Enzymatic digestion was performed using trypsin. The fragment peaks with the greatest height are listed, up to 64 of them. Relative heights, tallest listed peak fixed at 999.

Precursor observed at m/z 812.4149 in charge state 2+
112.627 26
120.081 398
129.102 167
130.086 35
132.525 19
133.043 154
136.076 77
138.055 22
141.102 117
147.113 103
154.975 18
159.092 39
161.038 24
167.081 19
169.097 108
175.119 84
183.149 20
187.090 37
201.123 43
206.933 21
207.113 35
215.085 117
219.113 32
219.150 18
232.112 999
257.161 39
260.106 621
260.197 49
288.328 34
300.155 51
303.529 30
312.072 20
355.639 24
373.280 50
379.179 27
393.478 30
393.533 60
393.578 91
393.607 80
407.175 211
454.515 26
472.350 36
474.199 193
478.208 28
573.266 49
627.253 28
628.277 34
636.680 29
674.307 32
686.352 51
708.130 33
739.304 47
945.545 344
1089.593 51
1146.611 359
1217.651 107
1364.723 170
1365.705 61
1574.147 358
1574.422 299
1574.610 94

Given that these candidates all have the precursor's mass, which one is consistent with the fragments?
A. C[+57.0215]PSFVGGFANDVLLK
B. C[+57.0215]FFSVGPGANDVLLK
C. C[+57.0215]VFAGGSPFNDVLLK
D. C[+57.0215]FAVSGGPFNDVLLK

Best fit: C
Ion matches (b and y): 4 for A, 4 for B, 12 for C and 7 for D.

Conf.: secure, 99%
Ions assigned:
imm(F) 120.08
y1-H2O 129.10
y1-NH3 130.09
a1 133.04
y1 147.11
int FA 219.11
a2 232.11
b2 260.11
y2 260.20
y3 373.28
a3 379.18
b3 407.18
y4 472.35
int PFND 474.20
b4 478.21
int PFNDV 573.27
int PFNDVL 686.35
y8 945.55
y10 1089.59
y11 1146.61
y12 1217.65
y13 1364.72